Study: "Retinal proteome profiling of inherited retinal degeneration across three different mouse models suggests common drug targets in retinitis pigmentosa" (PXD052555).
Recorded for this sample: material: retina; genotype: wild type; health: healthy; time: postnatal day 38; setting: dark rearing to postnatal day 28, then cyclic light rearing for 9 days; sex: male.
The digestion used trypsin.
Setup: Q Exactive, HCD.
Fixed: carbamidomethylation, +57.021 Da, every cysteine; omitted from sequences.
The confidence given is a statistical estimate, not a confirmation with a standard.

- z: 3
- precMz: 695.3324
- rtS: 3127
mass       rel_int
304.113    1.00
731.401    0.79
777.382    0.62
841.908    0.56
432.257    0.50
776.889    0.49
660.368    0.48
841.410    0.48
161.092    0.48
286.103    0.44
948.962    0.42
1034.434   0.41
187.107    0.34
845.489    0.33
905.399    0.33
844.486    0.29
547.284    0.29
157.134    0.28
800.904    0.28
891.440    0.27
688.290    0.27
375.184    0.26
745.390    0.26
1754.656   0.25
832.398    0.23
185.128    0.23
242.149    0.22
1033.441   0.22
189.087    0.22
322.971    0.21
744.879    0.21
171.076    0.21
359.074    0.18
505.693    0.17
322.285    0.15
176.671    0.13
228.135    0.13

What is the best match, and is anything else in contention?
TSDVETM[Oxidation]SSQSALALDERK (0.99)

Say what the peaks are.
432.257 y3 | 547.284 y4 | 660.368 y5 | 731.401 y6 | 844.486 y7 | 776.889 y14²⁺ | 841.410 y15²⁺ | 189.087 b2 | 304.113 b3 | 832.398 y15-H2O²⁺ | 171.076 b2-H2O | 286.103 b3-H2O | 161.092 a2 | 157.134 internal AL-CO | 185.128 internal AL | 841.908 y15²⁺ 13C

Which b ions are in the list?
b2 and b3.

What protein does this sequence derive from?
Microtubule-associated protein 1B (Map1b, P14873), residues 1473 to 1491.

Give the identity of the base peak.
The signal at m/z 304.113 is annotated b3: the first 3 residues (TSD), charge 1+.

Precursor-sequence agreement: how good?
Against the calculated m/z of 695.3319, the error is +0.7 ppm.